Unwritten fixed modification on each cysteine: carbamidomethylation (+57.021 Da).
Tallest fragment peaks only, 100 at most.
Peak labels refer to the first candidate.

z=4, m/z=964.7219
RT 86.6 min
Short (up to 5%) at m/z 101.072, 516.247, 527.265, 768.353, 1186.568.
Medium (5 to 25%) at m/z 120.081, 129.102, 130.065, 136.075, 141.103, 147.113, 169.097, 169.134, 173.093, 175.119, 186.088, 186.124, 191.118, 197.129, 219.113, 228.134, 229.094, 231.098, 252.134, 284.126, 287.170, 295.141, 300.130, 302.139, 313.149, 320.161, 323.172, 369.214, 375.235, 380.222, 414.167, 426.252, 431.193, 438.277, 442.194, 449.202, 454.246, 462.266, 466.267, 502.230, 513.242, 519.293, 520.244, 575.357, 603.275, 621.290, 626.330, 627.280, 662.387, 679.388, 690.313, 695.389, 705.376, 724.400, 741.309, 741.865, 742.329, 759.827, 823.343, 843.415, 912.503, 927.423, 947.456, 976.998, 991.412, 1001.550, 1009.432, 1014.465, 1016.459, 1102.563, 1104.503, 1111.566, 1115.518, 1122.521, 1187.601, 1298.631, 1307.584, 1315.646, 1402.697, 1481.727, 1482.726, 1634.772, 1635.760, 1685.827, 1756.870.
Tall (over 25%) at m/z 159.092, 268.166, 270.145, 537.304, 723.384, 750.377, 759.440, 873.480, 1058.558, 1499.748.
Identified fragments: y1 (175.119); y3 (375.235); y4 (462.266); y5 (575.357); y6 (662.387); y7 (759.440); y7++ (380.222); y8 (873.480); y9 (1001.550); y10 (1058.558); y11 (1187.601); y12 (1315.646); y13 (1402.697); y14 (1499.748); y14++ (750.377); y15 (1685.827); y15++ (843.415); y16 (1756.870); y18++ (976.998); y21++ (1111.566); b2 (219.113); b3 (320.161); b4 (449.202); b5 (520.244); b6 (621.290); b8 (823.343); b9 (1009.432); b10 (1122.521); b12 (1307.584); b15 (1634.772); y12-NH3 (1298.631); y14-H2O (1481.727); y14-NH3 (1482.726); y14-NH3++ (741.865); y21-H2O++ (1102.563); b4-H2O (431.193); b5-H2O (502.230); b6-H2O (603.275); b7-H2O (690.313); b9-H2O (991.412); b10-H2O (1104.503); a2 (191.118); int(PA-CO) (141.103); int(PA) (169.097); int(VP-CO) (169.134); int(AT) (173.093); int(NA) (186.088); int(VP) (197.129); int(LN) (228.134); int(NN) (229.094); int(TE) (231.098); int(PAT-H2O) (252.134); int(VPA) (268.166); int(PAT) (270.145); int(PSQ-H2O) (295.141); int(NAN) (300.130); int(PSQ) (313.149); int(VPAT) (369.214); int(PSQE) (442.194); int(PVAW) (454.246); int(PATPV) (466.267); int(PATPVA) (537.304); Imm-Q (101.072); Imm-F (120.081); Imm-W (159.092)
Assignment: FATEATSDWLNANNVPATPVAWPSQEGQNPSLSSIR
Estimated confidence: 99%
Modifications: none | Molecular formula: C169H255N47O57 | Share of listed intensity explained: 77% | Source protein: Carbamoyl-phosphate synthase [ammonia], mitochondrial (CPS1, P31327) | Precursor neutral mass: 3854.858 Da

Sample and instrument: The origin of the sample is Homo sapiens. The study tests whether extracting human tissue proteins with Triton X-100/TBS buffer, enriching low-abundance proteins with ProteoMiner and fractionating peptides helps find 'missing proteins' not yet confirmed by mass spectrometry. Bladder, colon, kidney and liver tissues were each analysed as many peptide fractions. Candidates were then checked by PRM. The sample: material: liver tissue; method: LC-MS/MS, Q Exactive HF. The technique used to fragment the peptides was HCD.